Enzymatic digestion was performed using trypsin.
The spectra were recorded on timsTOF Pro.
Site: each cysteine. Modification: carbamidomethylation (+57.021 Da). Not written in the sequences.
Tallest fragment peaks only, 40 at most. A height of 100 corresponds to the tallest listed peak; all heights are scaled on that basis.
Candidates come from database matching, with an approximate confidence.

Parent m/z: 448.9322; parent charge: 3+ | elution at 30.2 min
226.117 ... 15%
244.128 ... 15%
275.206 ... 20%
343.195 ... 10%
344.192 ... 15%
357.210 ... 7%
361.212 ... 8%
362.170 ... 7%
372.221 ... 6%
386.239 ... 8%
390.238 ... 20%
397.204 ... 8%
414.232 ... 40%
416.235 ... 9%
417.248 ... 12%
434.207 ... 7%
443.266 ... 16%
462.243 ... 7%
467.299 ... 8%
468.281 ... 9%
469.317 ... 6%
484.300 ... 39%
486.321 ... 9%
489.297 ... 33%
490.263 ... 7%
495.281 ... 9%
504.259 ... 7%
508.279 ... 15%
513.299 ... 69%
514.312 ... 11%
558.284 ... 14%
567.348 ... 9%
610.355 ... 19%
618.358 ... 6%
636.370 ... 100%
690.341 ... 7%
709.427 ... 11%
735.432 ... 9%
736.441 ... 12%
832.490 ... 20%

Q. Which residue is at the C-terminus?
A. Lysine, K.

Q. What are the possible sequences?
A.
1. KDGLVPVFVDKK (99%)

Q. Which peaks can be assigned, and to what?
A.
226.117  b2-H2O
244.128  b2
275.206  y2
343.195  internal VDK
362.170  internal FVD
372.221  y3-H2O
386.239  a4
390.238  y3
397.204  b4-NH3
414.232  b4
443.266  internal VPVF
489.297  y4
490.263  internal FVDK
513.299  b5
514.312  y9-NH3²⁺
610.355  b6
618.358  y5-H2O
636.370  y5
709.427  b7
735.432  y6
832.490  y7

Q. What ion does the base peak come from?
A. The signal at m/z 636.370 is annotated y5: the last 5 residues (FVDKK), charge 1+.

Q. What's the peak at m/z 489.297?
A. At m/z 489.297: y4, corresponding to the last 4 residues (VDKK), charge 1+.

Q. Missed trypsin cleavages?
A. Missed after K1 and K11; count 2.

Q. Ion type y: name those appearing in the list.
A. y2, y3, y4, y5, y6 and y7.